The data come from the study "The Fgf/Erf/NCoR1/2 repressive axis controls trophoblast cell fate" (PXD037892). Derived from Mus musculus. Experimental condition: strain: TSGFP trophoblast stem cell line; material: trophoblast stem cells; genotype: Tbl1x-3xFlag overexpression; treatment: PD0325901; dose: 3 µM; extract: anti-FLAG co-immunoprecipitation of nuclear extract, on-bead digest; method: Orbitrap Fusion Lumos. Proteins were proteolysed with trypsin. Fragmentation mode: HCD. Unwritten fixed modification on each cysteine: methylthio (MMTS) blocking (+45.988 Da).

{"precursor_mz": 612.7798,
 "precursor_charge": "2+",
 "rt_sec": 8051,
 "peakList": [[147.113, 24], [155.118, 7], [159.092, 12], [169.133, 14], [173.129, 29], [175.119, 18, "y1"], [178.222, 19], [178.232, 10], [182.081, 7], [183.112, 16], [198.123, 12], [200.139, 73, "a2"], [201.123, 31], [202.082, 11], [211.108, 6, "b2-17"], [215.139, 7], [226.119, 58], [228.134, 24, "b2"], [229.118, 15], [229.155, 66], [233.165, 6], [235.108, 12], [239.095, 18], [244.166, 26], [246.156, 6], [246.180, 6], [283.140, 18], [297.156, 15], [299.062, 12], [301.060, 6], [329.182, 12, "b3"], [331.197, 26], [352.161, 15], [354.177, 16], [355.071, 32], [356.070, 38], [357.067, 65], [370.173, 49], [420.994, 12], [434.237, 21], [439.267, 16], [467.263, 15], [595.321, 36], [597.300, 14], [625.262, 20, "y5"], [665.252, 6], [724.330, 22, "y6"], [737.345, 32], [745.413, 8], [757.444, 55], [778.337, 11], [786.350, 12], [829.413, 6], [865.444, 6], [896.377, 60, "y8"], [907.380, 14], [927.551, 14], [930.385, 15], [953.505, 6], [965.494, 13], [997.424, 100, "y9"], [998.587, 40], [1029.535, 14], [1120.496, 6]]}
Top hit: NLTGDVCAVMR
Posterior probability: 99%
Formula: C48H85N15O16S3
Mass error: -0.8 ppm
Explained intensity: 24%
Backbone bonds with an ion: 5 of 10
Neutral mass: 1223.545 Da
Residues the ladder does not order: N1-L2, G4-D5, C7-M10